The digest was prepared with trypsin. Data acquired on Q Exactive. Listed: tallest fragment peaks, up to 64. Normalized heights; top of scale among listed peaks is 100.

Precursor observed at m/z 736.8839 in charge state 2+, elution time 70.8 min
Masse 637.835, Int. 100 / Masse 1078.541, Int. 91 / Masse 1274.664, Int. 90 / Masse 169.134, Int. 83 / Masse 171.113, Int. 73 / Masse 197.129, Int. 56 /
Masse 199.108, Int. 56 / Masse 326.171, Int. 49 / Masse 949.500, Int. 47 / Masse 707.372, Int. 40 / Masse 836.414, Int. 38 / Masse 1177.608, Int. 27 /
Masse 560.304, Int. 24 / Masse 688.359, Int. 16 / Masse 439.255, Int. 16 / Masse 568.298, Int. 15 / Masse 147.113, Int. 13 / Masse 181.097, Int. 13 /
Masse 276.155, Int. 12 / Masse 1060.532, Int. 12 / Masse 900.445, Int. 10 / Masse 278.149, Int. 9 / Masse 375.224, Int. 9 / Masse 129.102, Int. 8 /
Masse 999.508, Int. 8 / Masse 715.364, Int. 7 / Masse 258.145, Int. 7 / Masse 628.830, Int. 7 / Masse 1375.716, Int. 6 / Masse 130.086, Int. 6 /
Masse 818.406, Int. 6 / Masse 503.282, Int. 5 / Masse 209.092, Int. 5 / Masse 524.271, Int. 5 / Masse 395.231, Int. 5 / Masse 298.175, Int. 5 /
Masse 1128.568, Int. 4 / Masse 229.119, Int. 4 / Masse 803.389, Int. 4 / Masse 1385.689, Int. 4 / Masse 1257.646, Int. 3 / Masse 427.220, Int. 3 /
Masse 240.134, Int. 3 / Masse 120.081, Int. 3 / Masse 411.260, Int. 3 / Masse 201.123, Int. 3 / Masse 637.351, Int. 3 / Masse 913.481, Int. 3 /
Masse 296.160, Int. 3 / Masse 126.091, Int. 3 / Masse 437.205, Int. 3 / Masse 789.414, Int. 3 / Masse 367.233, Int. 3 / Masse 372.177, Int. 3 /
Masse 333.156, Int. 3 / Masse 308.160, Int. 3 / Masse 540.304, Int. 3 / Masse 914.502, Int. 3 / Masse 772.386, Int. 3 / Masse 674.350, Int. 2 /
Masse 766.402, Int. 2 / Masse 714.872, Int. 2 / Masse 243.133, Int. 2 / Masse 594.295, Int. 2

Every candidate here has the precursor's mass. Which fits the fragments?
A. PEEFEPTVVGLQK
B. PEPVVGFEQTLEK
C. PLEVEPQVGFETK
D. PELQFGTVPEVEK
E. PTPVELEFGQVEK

Answer: E
Matched b and y ions stand at 3 for A, 4 for B, 7 for C, 5 for D and 20 for E.

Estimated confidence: firm, 99%
Fragment ions: immonium F = 120.08 | y1-H2O = 129.10 | y1-NH3 = 130.09 | y1 = 147.11 | internal PV-CO = 169.13 | a2 = 171.11 | b2-H2O = 181.10 | internal PV = 197.13 | b2 = 199.11 | internal VE-CO = 201.12 | internal VE = 229.12 | internal EL = 243.13 | y2-H2O = 258.15 | y2 = 276.16 | b3-H2O = 278.15 | b3 = 296.16 | internal TPV = 298.18 | internal PVE-H2O = 308.16 | internal PVE = 326.17 | internal FGQ = 333.16 | a4 = 367.23 | internal ELE = 372.18 | y3 = 375.22 | b4 = 395.23 | internal TPVE = 427.22 | internal PVEL = 439.26 | y4 = 503.28 | b5 = 524.27 | y5 = 560.30 | internal PVELE = 568.30 | y11-H2O++ = 628.83 | b6 = 637.35 | y11++ = 637.84 | y12++ = 688.36 | y6 = 707.37 | internal PVELEF = 715.36 | b7 = 766.40 | y7-H2O = 818.41 | y7 = 836.41 | y8 = 949.50 | y9-H2O = 1060.53 | y9 = 1078.54 | y10 = 1177.61 | y11-NH3 = 1257.65 | y11 = 1274.66 | y12 = 1375.72